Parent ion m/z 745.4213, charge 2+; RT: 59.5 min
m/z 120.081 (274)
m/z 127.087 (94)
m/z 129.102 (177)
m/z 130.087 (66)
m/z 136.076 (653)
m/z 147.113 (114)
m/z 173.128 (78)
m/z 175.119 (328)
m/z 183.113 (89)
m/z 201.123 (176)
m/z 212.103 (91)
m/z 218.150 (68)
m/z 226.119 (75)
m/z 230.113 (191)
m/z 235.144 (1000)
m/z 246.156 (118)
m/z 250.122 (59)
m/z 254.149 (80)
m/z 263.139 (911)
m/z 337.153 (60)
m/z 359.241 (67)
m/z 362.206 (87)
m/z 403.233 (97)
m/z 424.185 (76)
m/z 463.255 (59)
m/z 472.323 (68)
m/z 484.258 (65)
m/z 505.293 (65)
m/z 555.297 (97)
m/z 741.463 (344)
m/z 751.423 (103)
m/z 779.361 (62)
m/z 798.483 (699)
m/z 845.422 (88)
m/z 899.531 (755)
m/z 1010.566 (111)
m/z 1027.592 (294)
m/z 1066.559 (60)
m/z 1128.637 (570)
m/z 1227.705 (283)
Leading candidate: YVVTQTGPATLIAR - 0.99
Formula: C67H112N18O20; Intensity explained: 81%; Bonds covered: 10 of 13; From protein: Uncharacterized protein (PTSG_07451, F2UIR8); Species: Salpingoeca rosetta; Residues whose order the peaks leave open: Y1-V2, P8-T10
Fragment ions: 136.08 is Y immonium, 173.13 is internal-VT-CO, 175.12 is y1, 183.11 is internal-VT-H2O, 201.12 is internal-VT, 212.10 is internal-TQ-H2O, 226.12 is internal-GPA, 230.11 is internal-TQ, 235.14 is a2, 246.16 is y2, 263.14 is b2, 359.24 is y3, 362.21 is b3, 463.26 is b4, 472.32 is y4, 505.29 is y10-H2O++, 741.46 is y7, 798.48 is y8, 899.53 is y9, 1010.57 is y10-NH3, 1027.59 is y10, 1128.64 is y11, 1227.71 is y12

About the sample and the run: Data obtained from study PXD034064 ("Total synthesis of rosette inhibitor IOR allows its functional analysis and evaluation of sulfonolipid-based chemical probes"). Digestion enzyme: trypsin.